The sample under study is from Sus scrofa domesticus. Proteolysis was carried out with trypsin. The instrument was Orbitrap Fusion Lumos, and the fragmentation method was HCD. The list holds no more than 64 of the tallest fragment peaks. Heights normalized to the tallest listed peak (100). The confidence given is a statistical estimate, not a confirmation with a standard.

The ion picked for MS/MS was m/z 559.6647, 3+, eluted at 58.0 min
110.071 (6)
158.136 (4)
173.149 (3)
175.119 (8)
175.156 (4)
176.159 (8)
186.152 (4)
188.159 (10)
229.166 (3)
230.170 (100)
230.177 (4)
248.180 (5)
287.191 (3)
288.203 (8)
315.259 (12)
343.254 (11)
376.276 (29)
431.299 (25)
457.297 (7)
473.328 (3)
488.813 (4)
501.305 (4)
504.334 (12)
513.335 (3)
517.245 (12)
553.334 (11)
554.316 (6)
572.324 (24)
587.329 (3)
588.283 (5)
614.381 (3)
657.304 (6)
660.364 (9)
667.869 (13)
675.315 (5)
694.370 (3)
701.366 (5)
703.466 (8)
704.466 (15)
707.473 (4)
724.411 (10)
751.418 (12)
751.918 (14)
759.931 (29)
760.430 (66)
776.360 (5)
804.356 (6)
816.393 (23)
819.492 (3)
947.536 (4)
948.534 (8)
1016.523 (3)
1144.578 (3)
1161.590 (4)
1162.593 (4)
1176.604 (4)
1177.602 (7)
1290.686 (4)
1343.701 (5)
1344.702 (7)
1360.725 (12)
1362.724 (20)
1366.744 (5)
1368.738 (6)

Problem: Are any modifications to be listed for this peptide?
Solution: Yes. The peptide carries the following: a TMT 6/10/11-plex tag on the N-terminus, a TMT 6/10/11-plex tag on K6 and a TMT 6/10/11-plex tag on K8.

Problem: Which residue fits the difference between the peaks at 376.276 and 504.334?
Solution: That is a gap of 128.058, so it matches glutamine (Q) (residue mass 128.059).

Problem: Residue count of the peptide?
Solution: Length: 8 residues.

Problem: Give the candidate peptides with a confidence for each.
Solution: [+229.1629]-INDEDK[+229.1629]QK[+229.1629], near certain

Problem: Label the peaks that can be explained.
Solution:
- 376.276: y(1) +K[+229.1629]
- 504.334: y(2) +Q
- 431.299: y(3)²⁺ +K[+229.1629]
- 488.813: y(4)²⁺ +D
- 553.334: y(5)²⁺ +E
- 667.869: y(7)²⁺ +ND
- 343.254: b(1) +[+229.1629]-I
- 457.297: b(2) +N
- 572.324: b(3) +D
- 701.366: b(4) +E
- 816.393: b(5) +D
- 587.329: b(6)²⁺ +K[+229.1629]
- 554.316: b(3)-H2O
- 315.259: a(1)
- 230.170: cleaved tag

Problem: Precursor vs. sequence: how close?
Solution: With a calculated m/z of 559.6644, the error comes to +0.6 ppm.